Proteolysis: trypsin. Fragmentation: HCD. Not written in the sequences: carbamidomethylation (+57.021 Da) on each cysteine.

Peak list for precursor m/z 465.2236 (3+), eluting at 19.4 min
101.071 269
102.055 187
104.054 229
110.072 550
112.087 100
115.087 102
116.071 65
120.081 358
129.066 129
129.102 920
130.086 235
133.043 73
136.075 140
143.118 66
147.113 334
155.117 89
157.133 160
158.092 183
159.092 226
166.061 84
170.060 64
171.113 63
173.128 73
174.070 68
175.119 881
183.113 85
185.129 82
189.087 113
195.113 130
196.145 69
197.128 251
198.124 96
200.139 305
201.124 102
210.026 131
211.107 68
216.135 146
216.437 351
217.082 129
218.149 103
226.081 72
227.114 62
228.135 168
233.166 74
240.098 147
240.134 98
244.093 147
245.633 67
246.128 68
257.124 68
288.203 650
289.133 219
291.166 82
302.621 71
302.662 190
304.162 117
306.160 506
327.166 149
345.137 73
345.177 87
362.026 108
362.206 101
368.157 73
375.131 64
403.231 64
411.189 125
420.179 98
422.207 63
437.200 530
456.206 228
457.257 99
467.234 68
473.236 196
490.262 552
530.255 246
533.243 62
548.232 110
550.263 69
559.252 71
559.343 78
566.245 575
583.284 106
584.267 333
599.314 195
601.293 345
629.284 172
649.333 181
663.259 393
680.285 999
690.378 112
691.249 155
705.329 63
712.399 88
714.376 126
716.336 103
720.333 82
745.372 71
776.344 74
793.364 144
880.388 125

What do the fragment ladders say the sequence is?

Precursor m/z 465.2236 at 3+ works out to 1392.649 Da neutral mass.

y ions, from the C-terminus, starting at water plus a proton (19.018):
y1 175.119: +156.101 = R
y2 306.160: +131.041 = M
y3 437.200: +131.040 = M
y4 566.245: +129.045 = E
y5 680.285: +114.040 = N
y6 793.364: +113.079 = L/I
The last y ion falls 600.29 short of MH+, which corresponds to a gap, left open

The b series is read from the N-terminus and starts from a proton (1.007):
b2 216.135: +215.128 = perhaps K + S (order unknown)
b3 345.177: +129.042 = E
b4 473.236: +128.059 = Q
b5 601.293: +128.057 = Q
b6 714.376: +113.083 = L/I

Combined: [gap 215.128]EQQLNEMMR. These steps give only the mass of each gap. L is written for L/I.

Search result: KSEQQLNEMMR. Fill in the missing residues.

KS accounts for the 215.128 gap (calc. 215.127).
The peptide's calculated mass is 1392.649 Da.

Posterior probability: 99%
Interpreted peaks:
101.071: imm Q
102.055: imm E
104.054: imm M
112.087: imm R-17
158.092: y1-17
175.119: y1
198.124: b2-18
216.135: b2
289.133: y2-17
306.160: y2
327.166: b3-18
345.177: b3
375.131: int. NEM
437.200: y3
456.206: b4-17
473.236: b4
548.232: y4-18
566.245: y4
583.284: b5-18
584.267: b5-17
601.293: b5
663.259: y5-17
680.285: y5
714.376: b6
776.344: y6-17
793.364: y6